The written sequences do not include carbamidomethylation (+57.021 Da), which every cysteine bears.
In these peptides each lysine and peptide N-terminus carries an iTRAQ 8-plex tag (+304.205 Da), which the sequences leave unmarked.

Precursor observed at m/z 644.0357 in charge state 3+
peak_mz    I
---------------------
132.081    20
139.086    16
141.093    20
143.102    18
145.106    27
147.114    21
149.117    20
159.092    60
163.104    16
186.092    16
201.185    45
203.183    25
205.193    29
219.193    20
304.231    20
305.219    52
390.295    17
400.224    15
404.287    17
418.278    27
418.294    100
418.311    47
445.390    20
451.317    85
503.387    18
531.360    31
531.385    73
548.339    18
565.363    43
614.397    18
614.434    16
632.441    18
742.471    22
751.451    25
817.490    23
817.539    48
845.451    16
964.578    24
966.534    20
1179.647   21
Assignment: LLTQGFTNWNK (confident, 99%)
Modifications: only the fixed ones
Elemental formula: C75[13C]14H140N22[15N]2O23
Monoisotopic mass: 1929.0934 Da
Intensity explained: 44%
Bond coverage: 6 of 10
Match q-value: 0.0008
Species: Felis catus
Measured neutral mass: 1929.085 Da
Residues the ladder does not order: T3-F6, T7-N8
Peaks accounted for: 418.294 (b1) | 451.317 (y1) | 531.385 (b2) | 159.092 (immonium W) | 565.363 (y2) | 751.451 (y3) | 964.578 (b6) | 742.471 (b4-H2O) | 1179.647 (b8) | 966.534 (y5) | 548.339 (y2-NH3) | 503.387 (a2) | 390.295 (a1)

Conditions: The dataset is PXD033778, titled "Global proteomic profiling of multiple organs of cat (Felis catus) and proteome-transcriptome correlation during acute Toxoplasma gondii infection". In terms of species, the sample is from Felis catus. Recorded for this sample: time: 7 days post-infection. Protein digestion was performed with trypsin. Instrument: TripleTOF 5600.